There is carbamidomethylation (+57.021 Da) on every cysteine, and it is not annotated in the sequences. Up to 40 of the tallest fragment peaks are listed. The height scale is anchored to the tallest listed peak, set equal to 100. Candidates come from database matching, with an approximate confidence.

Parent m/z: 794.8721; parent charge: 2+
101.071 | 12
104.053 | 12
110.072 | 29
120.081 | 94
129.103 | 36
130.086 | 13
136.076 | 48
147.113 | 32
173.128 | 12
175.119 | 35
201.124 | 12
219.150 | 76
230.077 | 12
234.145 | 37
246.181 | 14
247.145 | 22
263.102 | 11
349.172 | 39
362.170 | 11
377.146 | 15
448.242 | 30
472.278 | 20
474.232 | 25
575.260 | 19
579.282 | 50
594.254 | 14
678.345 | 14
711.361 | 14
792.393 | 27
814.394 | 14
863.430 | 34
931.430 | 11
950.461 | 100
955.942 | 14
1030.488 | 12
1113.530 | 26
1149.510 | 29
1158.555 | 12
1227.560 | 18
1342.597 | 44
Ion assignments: 147.11 y1 | 234.15 y2 | 349.17 y3 | 448.24 y4 | 579.28 y5 | 678.35 y6 | 792.39 y7 | 863.43 y8 | 950.46 y9 | 1113.53 y10 | 1227.56 y11 | 1342.60 y12 | 247.15 b2 | 362.17 b3 | 129.10 y1-H2O | 130.09 y1-NH3 | 219.15 a2 | 230.08 DN internal | 263.10 FD internal | 377.15 FDN internal | 104.05 immonium M | 120.08 immonium F | 136.08 immonium Y
Candidate sequences:
#1 VFDNYSANVMVDSK [almost certain, 99%]
PTMs: none; Chemical formula: C69H105N17O24S; Calculated monoisotopic mass: 1587.7239 Da; Matched intensity: 73%; Backbone bonds with an ion: 12 of 13; Source protein: Ras-related C3 botulinum toxin substrate 2 (RAC2, P15153); Protein positions: 36-49

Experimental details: Taxonomy: Homo sapiens. Experimental condition: material: stimulated saliva; extract: LysC and trypsin digest; method: nano-LC C18 reversed phase, Q Exactive HF, top12 DDA HCD. Precursors were fragmented using HCD.